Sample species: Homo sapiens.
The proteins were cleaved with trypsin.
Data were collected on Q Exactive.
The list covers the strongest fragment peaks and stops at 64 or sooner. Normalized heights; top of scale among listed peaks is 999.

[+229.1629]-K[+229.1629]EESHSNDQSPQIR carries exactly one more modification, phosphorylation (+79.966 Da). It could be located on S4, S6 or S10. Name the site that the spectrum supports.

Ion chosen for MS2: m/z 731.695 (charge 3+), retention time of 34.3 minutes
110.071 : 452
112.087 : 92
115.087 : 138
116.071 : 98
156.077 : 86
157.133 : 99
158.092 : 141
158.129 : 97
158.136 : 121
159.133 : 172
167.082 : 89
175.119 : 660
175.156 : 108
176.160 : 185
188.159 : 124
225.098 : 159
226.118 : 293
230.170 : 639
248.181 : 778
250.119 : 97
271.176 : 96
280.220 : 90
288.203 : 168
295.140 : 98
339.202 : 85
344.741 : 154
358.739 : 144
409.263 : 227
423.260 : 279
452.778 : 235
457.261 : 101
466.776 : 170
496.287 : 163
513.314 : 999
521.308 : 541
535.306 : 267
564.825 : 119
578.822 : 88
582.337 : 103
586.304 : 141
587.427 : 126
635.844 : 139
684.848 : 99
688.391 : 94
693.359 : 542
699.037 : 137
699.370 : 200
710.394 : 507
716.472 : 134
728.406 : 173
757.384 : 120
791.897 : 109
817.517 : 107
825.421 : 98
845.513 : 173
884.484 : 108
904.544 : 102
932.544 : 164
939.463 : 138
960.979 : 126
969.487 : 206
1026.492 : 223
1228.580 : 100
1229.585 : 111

The site turns out to be S10: [+229.1629]-K[+229.1629]EESHSNDQS[+79.9663]PQIR. The fragment evidence, b7++ at 635.844, b8++ at 693.359 and b9++ at 757.384, agrees with S10 but not with S6. S10 fits b4++ at 466.776, b5++ at 535.306 and b8++ at 693.359; the alternative, S4, fails to.

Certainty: confident
Annotation:
175.119,y1 +R
288.203,y2 +I
513.314,y4 +PQ
587.427,b1 +[+229.1629]-K[+229.1629]
716.472,b2 +E
358.739,b2++
845.513,b3 +E
423.260,b3++
932.544,b4 +S
466.776,b4++
535.306,b5++ +H
578.822,b6++ +S
635.844,b7++ +N
693.359,b8++ +D
757.384,b9++ +Q
158.092,y1-NH3
271.176,y2-NH3
496.287,y4-NH3
582.337,y5-H3PO4
710.394,y6-H3PO4
825.421,y7-H3PO4
939.463,y8-H3PO4
1026.492,y9-H3PO4
684.848,b8-NH3++
791.897,b10-H3PO4++
817.517,a3
904.544,a4
699.037,prec-H3PO4+++
225.098,internal SH
226.118,internal PQ
339.202,internal PQI
110.071,imm(H)
112.087,imm(R-NH3)
230.170,cleaved tag
699.370,prec-H3PO4+++ isotope